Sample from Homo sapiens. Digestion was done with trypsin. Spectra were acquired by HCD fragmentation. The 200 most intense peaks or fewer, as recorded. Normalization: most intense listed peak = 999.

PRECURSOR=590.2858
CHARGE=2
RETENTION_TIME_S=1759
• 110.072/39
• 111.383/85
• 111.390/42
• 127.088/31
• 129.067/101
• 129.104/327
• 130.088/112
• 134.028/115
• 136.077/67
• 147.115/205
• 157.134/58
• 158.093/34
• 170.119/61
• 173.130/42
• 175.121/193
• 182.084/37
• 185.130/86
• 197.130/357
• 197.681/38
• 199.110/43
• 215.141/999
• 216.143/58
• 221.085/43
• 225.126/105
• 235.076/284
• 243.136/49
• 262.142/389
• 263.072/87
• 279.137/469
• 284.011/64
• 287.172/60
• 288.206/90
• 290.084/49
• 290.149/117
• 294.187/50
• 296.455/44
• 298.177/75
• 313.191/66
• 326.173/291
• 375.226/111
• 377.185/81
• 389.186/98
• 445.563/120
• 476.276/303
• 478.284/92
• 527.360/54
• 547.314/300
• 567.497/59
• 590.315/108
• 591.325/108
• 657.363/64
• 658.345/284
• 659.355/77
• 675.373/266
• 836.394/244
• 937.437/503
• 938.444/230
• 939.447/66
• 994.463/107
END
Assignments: {"147.12": "y1 +K", "262.14": "y2 +D", "375.23": "y3 +I", "476.28": "y4 +T", "547.31": "y5 +A", "836.39": "y7 +C(+57.02)Q(+0.98)", "937.44": "y8 +T", "243.14": "b2 +EI", "129.10": "y1-18", "130.09": "y1-17", "658.35": "y6-18", "225.13": "b2-18", "326.17": "b3-18", "215.14": "a2", "290.08": "C(+57.02)Q(+0.98) internal", "216.14": "a2 iso1", "938.44": "y8 iso1", "939.45": "y8 iso2"}
Peptide matches:
  EITC(+57.02)Q(+0.98)ATIDK (0.99)
Modifications: carbamidomethylation on C4 and deamidation on Q5
Molecular formula: C48H82N12O20S
Calculated mass: 1178.5489 Da
Precursor mass error: +6.9 ppm
Protein match: Rho guanine nucleotide exchange factor 26 (ARHGEF26, Q96DR7)
Species: Homo sapiens
Precursor neutral mass: 1178.557 Da
Order taken from the database: E1-I2, C4-Q5